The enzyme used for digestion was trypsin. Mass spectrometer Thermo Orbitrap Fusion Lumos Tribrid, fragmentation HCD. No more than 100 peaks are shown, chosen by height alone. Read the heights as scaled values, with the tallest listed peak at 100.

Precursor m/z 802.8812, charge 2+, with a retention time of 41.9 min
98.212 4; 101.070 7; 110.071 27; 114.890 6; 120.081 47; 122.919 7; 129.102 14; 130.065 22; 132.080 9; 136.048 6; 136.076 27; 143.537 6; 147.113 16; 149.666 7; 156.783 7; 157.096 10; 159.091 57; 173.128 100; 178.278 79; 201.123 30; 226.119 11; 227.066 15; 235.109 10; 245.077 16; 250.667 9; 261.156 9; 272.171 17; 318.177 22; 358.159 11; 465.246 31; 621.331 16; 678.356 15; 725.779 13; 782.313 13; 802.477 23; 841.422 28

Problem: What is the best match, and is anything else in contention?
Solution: SIEDFTAYGGVFGNK
Certainty: confident
Other contenders: none close

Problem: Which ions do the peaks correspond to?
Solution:
  173.128 a2
  120.081 imm(F)
  465.246 y4
  201.123 b2
  841.422 y8
  136.076 imm(Y)
  318.177 y3
  621.331 y6
  245.077 int. ED
  147.113 y1
  678.356 y7
  227.066 int. ED-H2O
  129.102 y1-H2O
  358.159 int. IED
  235.109 int. AY
  157.096 int. GV
  261.156 y2